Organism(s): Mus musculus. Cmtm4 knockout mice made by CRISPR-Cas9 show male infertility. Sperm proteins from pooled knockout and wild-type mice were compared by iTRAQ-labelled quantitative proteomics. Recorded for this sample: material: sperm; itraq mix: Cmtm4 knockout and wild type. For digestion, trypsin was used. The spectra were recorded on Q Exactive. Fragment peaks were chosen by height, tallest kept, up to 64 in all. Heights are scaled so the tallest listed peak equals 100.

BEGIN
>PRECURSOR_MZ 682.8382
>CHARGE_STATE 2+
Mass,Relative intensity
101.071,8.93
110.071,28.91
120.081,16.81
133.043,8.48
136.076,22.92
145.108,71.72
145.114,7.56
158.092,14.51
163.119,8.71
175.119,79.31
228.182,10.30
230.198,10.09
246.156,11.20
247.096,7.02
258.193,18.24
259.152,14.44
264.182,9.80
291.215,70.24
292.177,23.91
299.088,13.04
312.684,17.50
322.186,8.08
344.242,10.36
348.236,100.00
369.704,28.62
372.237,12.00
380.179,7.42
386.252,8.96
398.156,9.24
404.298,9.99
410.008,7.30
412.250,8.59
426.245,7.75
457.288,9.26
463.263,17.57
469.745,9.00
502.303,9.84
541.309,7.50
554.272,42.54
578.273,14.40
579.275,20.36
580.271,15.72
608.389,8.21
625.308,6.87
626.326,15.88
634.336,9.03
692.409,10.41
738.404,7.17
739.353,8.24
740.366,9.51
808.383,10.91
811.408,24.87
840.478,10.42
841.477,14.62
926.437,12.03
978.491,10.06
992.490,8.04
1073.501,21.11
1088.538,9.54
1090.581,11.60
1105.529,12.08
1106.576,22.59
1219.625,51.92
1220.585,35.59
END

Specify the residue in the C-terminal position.
Residue: lysine (K).

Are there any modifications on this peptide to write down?
Yes, the peptide is modified: an iTRAQ 4-plex tag on the N-terminus and an iTRAQ 4-plex tag on K9.

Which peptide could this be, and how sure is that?
#1 (+144.10)-FFDANYDGK(+144.10) (firm, 99%)

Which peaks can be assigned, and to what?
{"y1 +K(+144.10)": 291.215, "y2 +G": 348.236, "y3 +D": 463.263, "y4 +Y": 626.326, "y5 +N": 740.366, "y6 +A": 811.408, "y7 +D": 926.437, "y8 +F": 1073.501, "b1 +(+144.10)-F": 292.177, "b3 +FD": 554.272, "b4 +A": 625.308, "b5 +N": 739.353, "a1": 264.182, "imm(F)": 120.081, "imm(Y)": 136.076, "whole tag": 145.108}

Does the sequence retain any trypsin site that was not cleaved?
None.

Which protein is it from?
Microtubule-associated protein RP/EB family member 1 (Mapre1, Q61166), residues 114 to 122; it is shared, with other genes numbering 1.